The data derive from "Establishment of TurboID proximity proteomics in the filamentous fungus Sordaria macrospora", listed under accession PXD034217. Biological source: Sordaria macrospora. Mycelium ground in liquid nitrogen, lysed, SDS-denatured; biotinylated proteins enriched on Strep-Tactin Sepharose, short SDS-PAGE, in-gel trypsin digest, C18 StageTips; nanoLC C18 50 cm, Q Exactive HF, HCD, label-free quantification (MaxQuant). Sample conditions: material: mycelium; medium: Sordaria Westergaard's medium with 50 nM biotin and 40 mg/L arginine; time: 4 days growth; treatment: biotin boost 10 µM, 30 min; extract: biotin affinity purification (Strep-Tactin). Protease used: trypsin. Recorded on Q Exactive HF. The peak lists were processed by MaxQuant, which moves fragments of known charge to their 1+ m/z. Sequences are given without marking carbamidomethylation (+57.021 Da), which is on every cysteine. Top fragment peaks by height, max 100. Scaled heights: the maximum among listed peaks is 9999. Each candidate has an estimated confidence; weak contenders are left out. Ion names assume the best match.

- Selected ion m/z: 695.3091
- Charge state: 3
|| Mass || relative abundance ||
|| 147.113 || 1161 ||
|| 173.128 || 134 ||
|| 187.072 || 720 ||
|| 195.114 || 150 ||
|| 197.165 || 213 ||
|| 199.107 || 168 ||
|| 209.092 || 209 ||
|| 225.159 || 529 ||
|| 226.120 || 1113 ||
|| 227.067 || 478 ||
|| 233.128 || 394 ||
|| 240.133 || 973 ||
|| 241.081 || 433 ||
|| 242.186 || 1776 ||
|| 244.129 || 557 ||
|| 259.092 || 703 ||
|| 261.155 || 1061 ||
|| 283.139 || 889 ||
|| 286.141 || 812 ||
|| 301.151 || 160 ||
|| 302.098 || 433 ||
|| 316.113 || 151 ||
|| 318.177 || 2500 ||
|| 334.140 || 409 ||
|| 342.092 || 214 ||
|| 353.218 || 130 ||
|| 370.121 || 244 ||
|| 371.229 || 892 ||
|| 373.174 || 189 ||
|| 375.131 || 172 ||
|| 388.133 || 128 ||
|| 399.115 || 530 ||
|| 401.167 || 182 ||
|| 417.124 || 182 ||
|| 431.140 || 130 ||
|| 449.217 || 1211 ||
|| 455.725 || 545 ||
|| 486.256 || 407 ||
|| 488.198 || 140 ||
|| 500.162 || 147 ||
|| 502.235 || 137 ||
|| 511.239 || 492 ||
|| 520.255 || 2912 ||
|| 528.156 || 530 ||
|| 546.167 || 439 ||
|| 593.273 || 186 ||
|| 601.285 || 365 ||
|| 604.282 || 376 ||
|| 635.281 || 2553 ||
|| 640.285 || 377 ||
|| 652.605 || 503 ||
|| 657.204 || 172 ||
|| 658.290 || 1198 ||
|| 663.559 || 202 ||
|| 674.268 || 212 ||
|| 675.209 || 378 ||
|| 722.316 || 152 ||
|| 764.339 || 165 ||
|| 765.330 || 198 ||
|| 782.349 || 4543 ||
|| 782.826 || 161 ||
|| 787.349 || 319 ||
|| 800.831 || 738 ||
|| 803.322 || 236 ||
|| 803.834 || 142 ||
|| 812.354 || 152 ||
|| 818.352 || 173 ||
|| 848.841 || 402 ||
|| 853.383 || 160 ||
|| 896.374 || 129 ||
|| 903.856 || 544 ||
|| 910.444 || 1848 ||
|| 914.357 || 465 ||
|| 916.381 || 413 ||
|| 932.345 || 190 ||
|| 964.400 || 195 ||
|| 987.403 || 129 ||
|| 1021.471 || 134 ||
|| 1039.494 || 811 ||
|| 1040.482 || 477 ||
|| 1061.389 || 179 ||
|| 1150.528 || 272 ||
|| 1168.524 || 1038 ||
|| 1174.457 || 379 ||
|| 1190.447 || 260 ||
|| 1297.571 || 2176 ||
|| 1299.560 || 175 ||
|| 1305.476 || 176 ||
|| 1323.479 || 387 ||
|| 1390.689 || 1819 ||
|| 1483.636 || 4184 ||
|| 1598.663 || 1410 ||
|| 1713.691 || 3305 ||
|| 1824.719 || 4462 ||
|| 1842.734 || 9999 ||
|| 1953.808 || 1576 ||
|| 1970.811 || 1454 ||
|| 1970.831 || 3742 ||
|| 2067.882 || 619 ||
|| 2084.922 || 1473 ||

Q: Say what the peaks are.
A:
147.113 → y1 +K
261.155 → y2 +N
318.177 → y3 +G
449.217 → y4 +M
520.255 → y5 +A
635.281 → y6 +D
782.349 → y7 +F
910.444 → y8 +K
455.725 → y8 2+
1039.494 → y9 +E
1168.524 → y10 +E
1297.571 → y11 +E
1483.636 → y13 +GE
1598.663 → y14 +D
1713.691 → y15 +D
1842.734 → y16 +E
1970.831 → y17 +K
242.186 → b2 +LK
371.229 → b3 +E
486.256 → b4 +D
601.285 → b5 +D
787.349 → b7 +GE
916.381 → b8 +E
818.352 → b14 2+
244.129 → y2-NH3
764.339 → y7-H2O
765.330 → y7-NH3
1021.471 → y9-H2O
511.239 → y9-H2O 2+
1150.528 → y10-H2O
848.841 → y15-NH3 2+
1824.719 → y16-H2O
1953.808 → y17-NH3
225.159 → b2-NH3
353.218 → b3-H2O
187.072 → GE internal
241.081 → EE-H2O internal
259.092 → EE internal
302.098 → DGE internal
316.113 → GEE internal
334.140 → FDA internal
370.121 → EEE-H2O internal
373.174 → KED internal
375.131 → DAMG internal
388.133 → EEE internal
417.124 → EDDG internal
431.140 → DGEE internal
488.198 → KEDD internal

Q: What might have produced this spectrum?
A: {"LKEDDGEEEEKFDAMGNK": 0.99}

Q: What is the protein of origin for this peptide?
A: Elongation factor 3 (SMACR_03040, A0A8S8ZNZ7), residues 1000 to 1017.